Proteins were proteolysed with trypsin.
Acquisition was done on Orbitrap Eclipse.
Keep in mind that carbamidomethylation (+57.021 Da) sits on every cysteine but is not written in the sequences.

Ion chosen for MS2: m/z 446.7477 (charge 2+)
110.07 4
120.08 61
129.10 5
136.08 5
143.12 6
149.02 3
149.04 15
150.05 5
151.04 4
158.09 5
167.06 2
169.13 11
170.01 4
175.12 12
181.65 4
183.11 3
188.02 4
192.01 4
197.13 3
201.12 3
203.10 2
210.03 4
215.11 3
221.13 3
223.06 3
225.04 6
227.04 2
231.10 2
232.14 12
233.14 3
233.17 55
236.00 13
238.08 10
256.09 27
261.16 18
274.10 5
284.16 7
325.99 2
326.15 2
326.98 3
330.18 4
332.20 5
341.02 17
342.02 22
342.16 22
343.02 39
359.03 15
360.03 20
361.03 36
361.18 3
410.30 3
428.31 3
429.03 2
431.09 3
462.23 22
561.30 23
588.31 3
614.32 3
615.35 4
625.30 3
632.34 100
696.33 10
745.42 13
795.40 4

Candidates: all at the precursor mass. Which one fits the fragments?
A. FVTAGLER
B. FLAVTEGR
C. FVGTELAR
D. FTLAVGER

Candidate B, FLAVTEGR. Matched b and y ions by option: 2 for A, 9 for B, 2 for C and 3 for D.

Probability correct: 0.99
Fragment assignments: 175.12 y1 | 232.14 y2 | 361.18 y3 | 462.23 y4 | 561.30 y5 | 632.34 y6 | 745.42 y7 | 261.16 b2 | 332.20 b3 | 158.09 y1-NH3 | 215.11 y2-NH3 | 614.32 y6-H2O | 233.17 a2 | 183.11 VT-H2O internal | 201.12 VT internal | 203.10 TE-CO internal | 231.10 TE internal | 120.08 F immonium